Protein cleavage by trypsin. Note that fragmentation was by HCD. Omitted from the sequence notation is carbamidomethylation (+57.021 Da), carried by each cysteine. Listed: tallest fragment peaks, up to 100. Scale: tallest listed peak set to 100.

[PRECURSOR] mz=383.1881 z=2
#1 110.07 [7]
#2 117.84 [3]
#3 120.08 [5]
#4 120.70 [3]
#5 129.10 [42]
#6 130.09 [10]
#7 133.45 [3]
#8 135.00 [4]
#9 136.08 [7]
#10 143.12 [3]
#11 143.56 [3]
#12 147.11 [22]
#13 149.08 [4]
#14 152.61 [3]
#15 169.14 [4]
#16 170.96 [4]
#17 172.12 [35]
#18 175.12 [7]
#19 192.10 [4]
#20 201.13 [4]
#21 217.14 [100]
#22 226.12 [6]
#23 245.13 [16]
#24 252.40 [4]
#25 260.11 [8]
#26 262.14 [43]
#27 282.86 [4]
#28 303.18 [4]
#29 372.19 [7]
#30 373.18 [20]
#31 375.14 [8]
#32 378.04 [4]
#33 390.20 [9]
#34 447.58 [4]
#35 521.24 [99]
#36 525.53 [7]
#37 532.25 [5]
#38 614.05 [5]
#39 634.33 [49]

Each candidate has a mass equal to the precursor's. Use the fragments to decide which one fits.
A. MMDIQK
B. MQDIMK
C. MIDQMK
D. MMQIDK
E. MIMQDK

Choose E, MIMQDK. Count the b and y ions that match: 2 for A, 4 for B, 4 for C, 3 for D and 6 for E.

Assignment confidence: 0.99
Fragment matches: a2 at 217.14, y4 at 521.24, y5 at 634.33, y2 at 262.14, y1-H2O at 129.10, y1 at 147.11, y3-NH3 at 373.18, b2 at 245.13, y1-NH3 at 130.09, y3 at 390.20, internal MQ at 260.11, internal MQD at 375.14, y3-H2O at 372.19